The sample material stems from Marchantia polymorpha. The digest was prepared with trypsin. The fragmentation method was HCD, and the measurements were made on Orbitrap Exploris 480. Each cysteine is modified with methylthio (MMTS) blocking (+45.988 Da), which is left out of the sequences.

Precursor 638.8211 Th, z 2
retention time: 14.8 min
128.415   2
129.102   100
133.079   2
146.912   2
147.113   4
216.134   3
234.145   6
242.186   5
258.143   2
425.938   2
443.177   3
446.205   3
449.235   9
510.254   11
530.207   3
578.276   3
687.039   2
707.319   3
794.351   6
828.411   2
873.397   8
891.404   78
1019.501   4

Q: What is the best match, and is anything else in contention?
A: SGLKPSEESQSK
Estimated probability: 99%
Runners-up: none close

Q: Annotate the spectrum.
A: y1-18 at 129.102; y8 at 891.404; y9^2 at 510.254; y4 at 449.235; y8-18 at 873.397; y7 at 794.351; y2 at 234.145; internal LK at 242.186; y9 at 1019.501; y1 at 147.113; y8^2 at 446.205; y5 at 578.276; internal PSEE at 443.177; y6 at 707.319; y2-18 at 216.134; internal PSEES at 530.207; b3 at 258.143; b8 at 828.411

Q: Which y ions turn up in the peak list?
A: y1, y2, y4, y5, y6, y7, y8 and y9.

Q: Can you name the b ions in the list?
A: b3 and b8.

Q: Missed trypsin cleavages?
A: No.

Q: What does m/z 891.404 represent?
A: The identity of the m/z 891.404 peak is y8: the last 8 residues (PSEESQSK), charge 1+.